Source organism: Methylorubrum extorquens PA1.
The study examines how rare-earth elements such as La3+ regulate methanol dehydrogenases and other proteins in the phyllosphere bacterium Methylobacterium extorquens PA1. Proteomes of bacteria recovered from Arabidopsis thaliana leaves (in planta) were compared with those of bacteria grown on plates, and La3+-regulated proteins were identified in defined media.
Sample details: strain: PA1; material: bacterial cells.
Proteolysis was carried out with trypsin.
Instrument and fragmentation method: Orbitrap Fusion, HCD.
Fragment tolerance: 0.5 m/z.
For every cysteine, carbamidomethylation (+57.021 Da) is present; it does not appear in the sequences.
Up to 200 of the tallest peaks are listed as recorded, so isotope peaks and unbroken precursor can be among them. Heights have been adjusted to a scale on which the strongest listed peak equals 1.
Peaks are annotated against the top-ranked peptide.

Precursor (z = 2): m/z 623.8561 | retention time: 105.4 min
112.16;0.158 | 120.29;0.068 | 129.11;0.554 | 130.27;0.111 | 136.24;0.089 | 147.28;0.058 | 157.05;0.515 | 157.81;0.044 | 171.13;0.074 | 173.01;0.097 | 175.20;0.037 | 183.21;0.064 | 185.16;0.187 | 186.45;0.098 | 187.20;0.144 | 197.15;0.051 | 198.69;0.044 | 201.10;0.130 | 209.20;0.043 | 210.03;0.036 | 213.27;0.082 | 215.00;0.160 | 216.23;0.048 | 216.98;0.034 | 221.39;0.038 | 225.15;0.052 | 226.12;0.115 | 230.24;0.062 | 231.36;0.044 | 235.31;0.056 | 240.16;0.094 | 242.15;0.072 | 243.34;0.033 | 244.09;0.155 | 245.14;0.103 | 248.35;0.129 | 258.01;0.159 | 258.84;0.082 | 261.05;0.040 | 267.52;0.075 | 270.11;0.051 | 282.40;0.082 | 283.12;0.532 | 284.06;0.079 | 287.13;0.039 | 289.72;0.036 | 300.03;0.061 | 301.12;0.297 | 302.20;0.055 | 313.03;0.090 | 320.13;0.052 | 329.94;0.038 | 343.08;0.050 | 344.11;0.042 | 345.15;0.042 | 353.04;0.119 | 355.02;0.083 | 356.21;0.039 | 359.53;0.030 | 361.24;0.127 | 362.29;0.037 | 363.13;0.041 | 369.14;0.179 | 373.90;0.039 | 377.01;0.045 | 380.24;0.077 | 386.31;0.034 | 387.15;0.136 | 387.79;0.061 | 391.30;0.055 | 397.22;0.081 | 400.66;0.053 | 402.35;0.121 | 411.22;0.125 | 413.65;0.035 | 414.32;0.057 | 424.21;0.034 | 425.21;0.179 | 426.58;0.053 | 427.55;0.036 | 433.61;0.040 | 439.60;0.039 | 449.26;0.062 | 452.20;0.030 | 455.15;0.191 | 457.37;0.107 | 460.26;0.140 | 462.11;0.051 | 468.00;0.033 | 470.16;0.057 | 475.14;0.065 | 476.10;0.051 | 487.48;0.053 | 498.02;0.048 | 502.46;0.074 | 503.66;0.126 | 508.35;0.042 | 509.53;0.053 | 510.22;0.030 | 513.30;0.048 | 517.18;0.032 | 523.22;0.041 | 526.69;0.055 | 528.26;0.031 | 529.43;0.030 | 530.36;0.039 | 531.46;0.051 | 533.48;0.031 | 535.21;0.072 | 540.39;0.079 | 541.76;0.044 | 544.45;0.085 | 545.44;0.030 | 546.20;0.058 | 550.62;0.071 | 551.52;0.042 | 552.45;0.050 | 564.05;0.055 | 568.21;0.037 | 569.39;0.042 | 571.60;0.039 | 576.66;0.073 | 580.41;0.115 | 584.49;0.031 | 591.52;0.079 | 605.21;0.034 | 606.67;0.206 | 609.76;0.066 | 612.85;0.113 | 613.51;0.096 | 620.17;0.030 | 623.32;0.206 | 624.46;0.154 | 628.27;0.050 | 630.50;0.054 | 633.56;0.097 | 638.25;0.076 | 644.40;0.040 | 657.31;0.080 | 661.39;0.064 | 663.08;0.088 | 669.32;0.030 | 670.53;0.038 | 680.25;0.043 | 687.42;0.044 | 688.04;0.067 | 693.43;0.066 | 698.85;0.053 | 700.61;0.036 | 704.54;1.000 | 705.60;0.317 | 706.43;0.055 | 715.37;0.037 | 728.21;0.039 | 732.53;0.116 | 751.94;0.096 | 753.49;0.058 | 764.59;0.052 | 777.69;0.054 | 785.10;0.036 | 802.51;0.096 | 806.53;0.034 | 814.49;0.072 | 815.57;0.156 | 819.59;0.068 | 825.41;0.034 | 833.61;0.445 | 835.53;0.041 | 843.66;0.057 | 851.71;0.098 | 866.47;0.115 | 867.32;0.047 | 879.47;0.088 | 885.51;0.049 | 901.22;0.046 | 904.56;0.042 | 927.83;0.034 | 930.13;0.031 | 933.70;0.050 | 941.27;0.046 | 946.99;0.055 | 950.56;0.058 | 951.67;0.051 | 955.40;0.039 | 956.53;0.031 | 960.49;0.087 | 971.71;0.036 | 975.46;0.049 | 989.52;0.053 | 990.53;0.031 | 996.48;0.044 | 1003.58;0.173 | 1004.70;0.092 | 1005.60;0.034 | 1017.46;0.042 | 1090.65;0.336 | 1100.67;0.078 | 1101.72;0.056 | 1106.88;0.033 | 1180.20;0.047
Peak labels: y3 = 361.24, y4 = 460.26, y6 = 704.54, y7 = 833.61, y9 = 1003.58, y10 = 1090.65, b1 = 157.05, b2 = 244.09, b3 = 301.12, b10 = 1100.67, y6-NH3 = 687.42, b2-H2O = 226.12, b3-H2O = 283.12, a1 = 129.11, y3 isotope = 362.29, y6 isotope = 705.60, y9 isotope = 1004.70, b10 isotope = 1101.72
Likeliest peptide: [Carbamyl]-LSGLEPFVLTK (probable)
Formula: C58H95N13O17; Theoretical neutral mass: 1245.6969 Da; Precursor mass error: +0.6 ppm; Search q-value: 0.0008; Observed mass: 1245.698 Da; Order not shown by the fragments: P6-F7, L9-T10